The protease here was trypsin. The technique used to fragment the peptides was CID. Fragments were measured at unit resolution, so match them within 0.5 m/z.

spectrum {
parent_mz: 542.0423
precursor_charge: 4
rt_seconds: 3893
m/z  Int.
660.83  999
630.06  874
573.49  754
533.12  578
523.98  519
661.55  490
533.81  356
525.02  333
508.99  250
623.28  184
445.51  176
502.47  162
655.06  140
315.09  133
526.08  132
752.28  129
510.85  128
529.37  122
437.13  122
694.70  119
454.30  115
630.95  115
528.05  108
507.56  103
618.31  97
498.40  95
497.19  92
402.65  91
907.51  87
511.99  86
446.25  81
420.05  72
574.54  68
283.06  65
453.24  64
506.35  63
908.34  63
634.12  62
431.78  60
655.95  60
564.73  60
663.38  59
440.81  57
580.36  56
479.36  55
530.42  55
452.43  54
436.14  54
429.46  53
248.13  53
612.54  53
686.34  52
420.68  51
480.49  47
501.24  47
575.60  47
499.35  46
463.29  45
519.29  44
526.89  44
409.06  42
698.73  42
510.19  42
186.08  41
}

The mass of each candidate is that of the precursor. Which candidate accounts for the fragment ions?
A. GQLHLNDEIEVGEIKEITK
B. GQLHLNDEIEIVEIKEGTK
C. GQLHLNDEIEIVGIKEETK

The answer is C.

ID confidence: 0.99
Assignments: 186.08 b2 | 248.13 y2 | 402.65 y7^2+ | 436.14 b4 | 454.30 b8^2+ | 506.35 y4 | 508.99 y9^2+ | 510.85 b9^2+ | 573.49 y10^2+ | 630.06 y11^2+ | 660.83 y17^3+ | 663.38 b6 | 694.70 y12^2+ | 752.28 y13^2+ | 907.51 b8 | 908.34 b8 isotope